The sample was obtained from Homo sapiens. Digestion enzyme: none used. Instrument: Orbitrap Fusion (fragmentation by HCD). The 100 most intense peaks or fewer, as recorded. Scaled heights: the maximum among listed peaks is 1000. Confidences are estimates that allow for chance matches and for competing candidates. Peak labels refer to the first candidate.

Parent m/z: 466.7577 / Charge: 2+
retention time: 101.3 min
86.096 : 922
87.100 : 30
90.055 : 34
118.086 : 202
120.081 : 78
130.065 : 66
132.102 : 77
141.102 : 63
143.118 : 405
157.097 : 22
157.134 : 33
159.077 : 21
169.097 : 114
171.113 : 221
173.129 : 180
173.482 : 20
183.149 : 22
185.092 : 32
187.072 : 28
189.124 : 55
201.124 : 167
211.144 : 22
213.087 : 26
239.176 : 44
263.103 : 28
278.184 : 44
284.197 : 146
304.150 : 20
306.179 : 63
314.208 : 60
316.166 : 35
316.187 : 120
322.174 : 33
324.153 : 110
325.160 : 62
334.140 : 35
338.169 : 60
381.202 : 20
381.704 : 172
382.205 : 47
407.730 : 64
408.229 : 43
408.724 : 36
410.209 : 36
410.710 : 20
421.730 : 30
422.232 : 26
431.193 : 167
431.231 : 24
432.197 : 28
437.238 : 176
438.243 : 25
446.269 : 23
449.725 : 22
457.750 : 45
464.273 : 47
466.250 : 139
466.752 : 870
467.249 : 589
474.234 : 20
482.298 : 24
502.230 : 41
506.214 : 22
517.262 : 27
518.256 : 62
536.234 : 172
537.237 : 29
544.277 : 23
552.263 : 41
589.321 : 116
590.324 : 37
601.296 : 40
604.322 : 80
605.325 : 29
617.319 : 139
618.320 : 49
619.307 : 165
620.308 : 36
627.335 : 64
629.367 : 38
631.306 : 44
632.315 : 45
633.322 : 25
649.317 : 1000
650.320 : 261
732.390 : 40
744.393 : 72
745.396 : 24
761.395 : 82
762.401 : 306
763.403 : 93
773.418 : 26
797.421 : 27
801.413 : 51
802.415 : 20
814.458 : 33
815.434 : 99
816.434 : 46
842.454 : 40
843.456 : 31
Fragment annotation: 118.09: y_1+ +V | 189.12: y_2+ +A | 304.15: y_3+ +D | 619.31: y_6+ +PAF | 732.39: y_7+ +L | 201.12: b_2+ +SL | 314.21: b_3+ +L | 482.30: b_5+ +PA | 629.37: b_6+ +F | 744.39: b_7+ +D | 815.43: b_8+ +A | 171.11: y_2-H2O+ | 601.30: y_6-H2O+ | 797.42: b_8-H2O+ | 173.13: a_2+ | 457.75: p-H2O++ | 316.17: int PAF | 334.14: int AFD | 431.19: int PAFD | 502.23: int PAFDA | 86.10: imm(L/I) | 120.08: imm(F) | 87.10: imm(L/I) isotope | 432.20: int PAFD isotope | 620.31: y_6+ isotope | 745.40: b_7+ isotope | 816.43: b_8+ isotope
Best hit: SLLPAFDAV
Probability: 0.99
Modified residues: none; Formula: C44H69N9O13; Calculated monoisotopic mass: 931.5015 Da; Precursor error: -0.7 ppm; Bonds covered: 6 of 8; Source protein: 2'-5'-oligoadenylate synthase 3 (OAS3, Q9Y6K5); Position in protein: 544-552; Taxon: Homo sapiens; Stretches of unproven order: S1-L2, P4-A5